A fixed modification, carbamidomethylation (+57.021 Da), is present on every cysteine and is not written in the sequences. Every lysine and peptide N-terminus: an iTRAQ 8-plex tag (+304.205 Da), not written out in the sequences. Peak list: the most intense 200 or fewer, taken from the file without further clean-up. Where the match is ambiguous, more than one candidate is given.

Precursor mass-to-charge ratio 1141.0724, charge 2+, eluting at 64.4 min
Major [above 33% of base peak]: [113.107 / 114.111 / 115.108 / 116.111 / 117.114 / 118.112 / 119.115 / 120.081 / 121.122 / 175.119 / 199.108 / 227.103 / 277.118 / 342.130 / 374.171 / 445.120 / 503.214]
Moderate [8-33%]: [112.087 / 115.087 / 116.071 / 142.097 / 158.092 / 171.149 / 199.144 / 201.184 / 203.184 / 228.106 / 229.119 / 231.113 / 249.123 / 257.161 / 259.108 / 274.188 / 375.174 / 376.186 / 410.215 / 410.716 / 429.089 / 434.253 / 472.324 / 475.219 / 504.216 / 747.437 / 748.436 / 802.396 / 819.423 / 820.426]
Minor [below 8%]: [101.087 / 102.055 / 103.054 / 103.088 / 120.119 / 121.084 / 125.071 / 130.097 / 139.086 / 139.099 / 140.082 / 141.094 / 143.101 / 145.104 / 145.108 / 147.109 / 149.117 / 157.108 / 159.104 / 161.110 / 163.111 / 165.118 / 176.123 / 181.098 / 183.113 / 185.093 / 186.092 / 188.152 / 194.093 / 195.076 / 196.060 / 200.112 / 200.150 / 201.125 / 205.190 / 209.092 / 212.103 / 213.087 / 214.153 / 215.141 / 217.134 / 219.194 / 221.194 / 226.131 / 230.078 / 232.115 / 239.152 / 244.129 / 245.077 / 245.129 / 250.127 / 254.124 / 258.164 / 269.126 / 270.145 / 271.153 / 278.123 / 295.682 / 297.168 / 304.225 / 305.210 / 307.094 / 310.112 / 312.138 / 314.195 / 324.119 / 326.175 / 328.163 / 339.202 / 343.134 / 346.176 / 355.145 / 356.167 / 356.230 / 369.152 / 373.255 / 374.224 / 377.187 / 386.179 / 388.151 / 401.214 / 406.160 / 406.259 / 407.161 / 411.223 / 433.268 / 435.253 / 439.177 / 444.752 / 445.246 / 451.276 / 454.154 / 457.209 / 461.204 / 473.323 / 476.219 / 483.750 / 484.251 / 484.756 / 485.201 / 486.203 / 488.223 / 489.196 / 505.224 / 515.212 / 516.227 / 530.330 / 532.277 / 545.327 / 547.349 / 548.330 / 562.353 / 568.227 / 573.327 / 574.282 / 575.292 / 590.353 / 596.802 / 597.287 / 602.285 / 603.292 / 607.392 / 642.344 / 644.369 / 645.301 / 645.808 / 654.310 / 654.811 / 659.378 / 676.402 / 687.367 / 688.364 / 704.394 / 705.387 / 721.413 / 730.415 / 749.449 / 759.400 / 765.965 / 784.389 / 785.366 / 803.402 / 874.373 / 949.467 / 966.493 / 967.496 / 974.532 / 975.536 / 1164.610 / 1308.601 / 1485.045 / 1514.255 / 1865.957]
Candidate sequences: {"ERNDFPEDPEFEVVVR": 0.99}
PTMs: only the fixed ones | Error: -1.2 ppm | Matched intensity: 48% | Backbone bonds with an ion: 10 of 15 | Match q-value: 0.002 | From protein: Phosphatidylinositol 4-kinase type 2-alpha (Pi4k2a, Q99M64) | Protein positions: 99-114 | Residues whose order the peaks leave open: P6-D8, P9-E12
Assignments: 175.119 = y1, 274.188 = y2, 373.255 = y3, 472.324 = y4, 974.532 = y8, 434.253 = b1, 590.353 = b2, 704.394 = b3, 819.423 = b4, 966.493 = b5, 654.310 = b8^2, 157.108 = y1-H2O, 158.092 = y1-NH3, 257.161 = y2-NH3, 356.230 = y3-NH3, 730.415 = y6-H2O, 573.327 = b2-NH3, 687.367 = b3-NH3, 802.396 = b4-NH3, 949.467 = b5-NH3, 645.301 = b8-H2O^2, 645.808 = b8-NH3^2, 406.259 = a1, 562.353 = a2, 676.402 = a3, 324.119 = internal PED-H2O, 342.130 = internal PED, 374.171 = internal FPE, 376.186 = internal FEV, 386.179 = internal RND, 388.151 = internal EFE-H2O, 406.160 = internal EFE, 439.177 = internal PEDP, 489.196 = internal DFPE, 503.214 = internal PEFE, 505.224 = internal EFEV, 568.227 = internal PEDPE, 602.285 = internal PEFEV, 102.055 = immonium E, 112.087 = immonium R-NH3, 305.210 = whole tag, 113.107 = reporter ion, 114.111 = reporter ion, 115.108 = reporter ion, 116.111 = reporter ion, 117.114 = reporter ion, 118.112 = reporter ion, 119.115 = reporter ion, 120.119 = reporter ion, 121.122 = reporter ion, 176.123 = y1 13C, 258.164 = y2-NH3 13C, 343.134 = internal PED 13C, 375.174 = internal FPE 13C, 377.187 = internal FEV 13C, 407.161 = internal EFE 13C, 435.253 = b1 13C, 473.323 = y4 13C, 504.216 = internal PEFE 13C, 603.292 = internal PEFEV 13C, 654.811 = b8^2 13C, 688.364 = b3-NH3 13C, 705.387 = b3 13C, 803.402 = b4-NH3 13C, 820.426 = b4 13C, 967.496 = b5 13C, 975.536 = y8 13C

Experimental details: Organism: Rattus rattus. Sample details: material: INS-1E insulinoma cells; strain: INS-1E. Enzymatic digestion was performed using trypsin. Which instrument and fragmentation? LTQ Orbitrap Velos and HCD.